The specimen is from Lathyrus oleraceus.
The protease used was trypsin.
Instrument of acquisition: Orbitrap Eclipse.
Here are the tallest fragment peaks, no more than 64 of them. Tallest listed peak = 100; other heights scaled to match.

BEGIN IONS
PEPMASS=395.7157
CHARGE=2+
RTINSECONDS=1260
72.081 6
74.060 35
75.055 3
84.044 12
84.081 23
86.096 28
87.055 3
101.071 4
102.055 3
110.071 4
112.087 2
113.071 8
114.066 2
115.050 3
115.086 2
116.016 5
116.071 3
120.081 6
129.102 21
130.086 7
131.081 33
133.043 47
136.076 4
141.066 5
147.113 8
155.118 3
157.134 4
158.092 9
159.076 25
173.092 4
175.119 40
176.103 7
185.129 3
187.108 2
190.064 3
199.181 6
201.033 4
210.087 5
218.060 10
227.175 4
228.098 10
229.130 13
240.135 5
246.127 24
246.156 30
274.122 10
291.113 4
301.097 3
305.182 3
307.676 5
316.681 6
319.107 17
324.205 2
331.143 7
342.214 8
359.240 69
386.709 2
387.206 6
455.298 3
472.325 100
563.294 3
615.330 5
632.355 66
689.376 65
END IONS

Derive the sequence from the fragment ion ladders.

The 2+ precursor at m/z 395.7157 corresponds to a neutral mass of 789.417 Da.

y series | from C-terminus | start H2O + H+ (19.018):
y1 175.119: +156.101 = R
y2 246.156: +71.037 = A
y3 359.240: +113.084 = L/I
y4 472.325: +113.085 = L/I
y5 632.355: +160.030 = C(+57.02)
y6 689.376: +57.021 = G
From the last y ion to the intact peptide (MH+): 101.05 = T

b ions read from the N-terminal end; the starting point is a proton (1.007):
b2 159.076: +158.069 = tentatively A + S, or G + T, order unknown
b3 319.107: +160.031 = C(+57.02)

The peptide in the match is TGC(+57.02)LLAR, at 789.417 Da by calculation. The mass differences alone cannot distinguish L from I.

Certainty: confident, 99%
Matched peaks:
m/z 74.060: a1
m/z 86.096: imm(L/I)
m/z 112.087: imm(R-NH3)
m/z 131.081: a2
m/z 133.043: imm(C(cam))
m/z 141.066: b2-H2O
m/z 157.134: LA-CO internal
m/z 158.092: y1-NH3
m/z 159.076: b2
m/z 175.119: y1
m/z 185.129: LA internal
m/z 190.064: GC(+57.02)-CO internal
m/z 199.181: LL-CO internal
m/z 218.060: GC(+57.02) internal
m/z 227.175: LL internal
m/z 229.130: y2-NH3
m/z 246.127: C(+57.02)L-CO internal
m/z 246.156: y2
m/z 274.122: C(+57.02)L internal
m/z 291.113: a3
m/z 301.097: b3-H2O
m/z 316.681: y5++
m/z 319.107: b3
m/z 331.143: GC(+57.02)L internal
m/z 342.214: y3-NH3
m/z 359.240: y3
m/z 386.709: p-H2O++
m/z 387.206: p-NH3++
m/z 455.298: y4-NH3
m/z 472.325: y4
m/z 615.330: y5-NH3
m/z 632.355: y5
m/z 689.376: y6